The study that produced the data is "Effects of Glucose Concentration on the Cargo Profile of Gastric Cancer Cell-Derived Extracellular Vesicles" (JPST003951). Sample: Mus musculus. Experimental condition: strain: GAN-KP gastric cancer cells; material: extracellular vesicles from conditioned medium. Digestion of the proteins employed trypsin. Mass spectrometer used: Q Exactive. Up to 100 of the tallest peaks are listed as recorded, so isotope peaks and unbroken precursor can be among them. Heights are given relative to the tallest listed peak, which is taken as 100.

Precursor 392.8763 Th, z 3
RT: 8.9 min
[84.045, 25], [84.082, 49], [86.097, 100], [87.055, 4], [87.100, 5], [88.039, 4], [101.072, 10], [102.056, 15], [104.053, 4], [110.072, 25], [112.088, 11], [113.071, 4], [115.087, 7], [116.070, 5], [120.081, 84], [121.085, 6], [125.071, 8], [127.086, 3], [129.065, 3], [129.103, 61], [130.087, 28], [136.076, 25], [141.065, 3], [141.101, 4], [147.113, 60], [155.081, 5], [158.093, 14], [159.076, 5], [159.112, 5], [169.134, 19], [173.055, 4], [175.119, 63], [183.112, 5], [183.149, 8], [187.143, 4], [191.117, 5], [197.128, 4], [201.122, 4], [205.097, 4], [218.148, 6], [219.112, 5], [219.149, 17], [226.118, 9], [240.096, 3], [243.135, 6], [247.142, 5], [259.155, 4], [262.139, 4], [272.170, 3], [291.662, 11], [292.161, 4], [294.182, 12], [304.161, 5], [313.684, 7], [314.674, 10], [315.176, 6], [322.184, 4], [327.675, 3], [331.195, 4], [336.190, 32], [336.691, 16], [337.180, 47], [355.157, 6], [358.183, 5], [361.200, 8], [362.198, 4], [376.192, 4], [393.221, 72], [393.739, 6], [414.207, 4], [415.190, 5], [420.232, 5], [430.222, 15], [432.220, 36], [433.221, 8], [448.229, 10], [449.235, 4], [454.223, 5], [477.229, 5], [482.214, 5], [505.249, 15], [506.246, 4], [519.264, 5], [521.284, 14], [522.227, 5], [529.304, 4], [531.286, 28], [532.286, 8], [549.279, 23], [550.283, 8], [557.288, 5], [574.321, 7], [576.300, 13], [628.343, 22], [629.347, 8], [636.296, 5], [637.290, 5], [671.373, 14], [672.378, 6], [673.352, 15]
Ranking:
- RFGSTPVQER | 99%
Mods: none; Theoretical neutral mass: 1175.6047 Da; Bond coverage: 7 of 9; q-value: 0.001; Organism: Mus musculus
What each peak is: 175.12 = y1; 304.16 = y2; 432.22 = y3; 531.29 = y4; 628.34 = y5; 314.67 = y5++; 361.20 = b3; 448.23 = b4; 549.28 = b5; 158.09 = y1-NH3; 414.21 = y3-H2O; 415.19 = y3-NH3; 430.22 = b4-H2O; 420.23 = a4; 521.28 = a5; 84.05 = Imm-E-H2O; 101.07 = Imm-Q; 102.06 = Imm-E; 112.09 = Imm-R-NH3; 120.08 = Imm-F; 121.09 = Imm-F isotope; 315.18 = y5++ isotope; 433.22 = y3 isotope; 449.24 = b4 isotope; 532.29 = y4 isotope; 550.28 = b5 isotope; 629.35 = y5 isotope